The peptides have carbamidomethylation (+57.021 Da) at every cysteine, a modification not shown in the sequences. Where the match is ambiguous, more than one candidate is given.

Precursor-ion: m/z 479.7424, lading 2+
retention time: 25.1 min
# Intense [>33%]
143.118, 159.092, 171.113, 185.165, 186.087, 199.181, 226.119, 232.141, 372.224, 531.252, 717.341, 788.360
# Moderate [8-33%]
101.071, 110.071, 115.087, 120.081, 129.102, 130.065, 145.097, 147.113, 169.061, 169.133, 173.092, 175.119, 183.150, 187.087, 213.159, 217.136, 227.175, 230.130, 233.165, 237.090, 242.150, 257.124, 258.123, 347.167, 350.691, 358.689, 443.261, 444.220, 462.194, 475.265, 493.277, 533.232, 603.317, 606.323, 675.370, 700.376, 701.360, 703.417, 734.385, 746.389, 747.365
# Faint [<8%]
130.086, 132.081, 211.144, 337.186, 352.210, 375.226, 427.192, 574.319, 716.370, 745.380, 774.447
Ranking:
1) AVAWSPDGR [highly likely]
2) GLAWSPDGR [less likely]
Chemical formula: C42H63N13O13
Mass error: +3.6 ppm
Share of listed intensity explained: 32%
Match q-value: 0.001
Taxon: Chlamydomonas reinhardtii
Observed mass: 957.470 Da
Order not shown by the fragments: A1-V2
Peak identities, assuming the first:
| m/z | ion |
|---|---|
| 143.118 | a2 |
| 159.092 | immonium W |
| 171.113 | b2 |
| 175.119 | y1 |
| 232.141 | y2 |
| 242.150 | b3 |
| 257.124 | y5-H2O^2 |
| 347.167 | y3 |
| 427.192 | y4-NH3 |
| 444.220 | y4 |
| 531.252 | y5 |

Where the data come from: The sample derives from Chlamydomonas reinhardtii. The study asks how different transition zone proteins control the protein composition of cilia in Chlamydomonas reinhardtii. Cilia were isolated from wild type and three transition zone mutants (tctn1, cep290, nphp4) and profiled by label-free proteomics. Sample conditions: strain: 21gr (CC-1690, mt+); genotype: wild type; material: cilia. Proteins were cut into peptides with trypsin. Peptides were fragmented with HCD and the spectra were recorded on Q Exactive HF.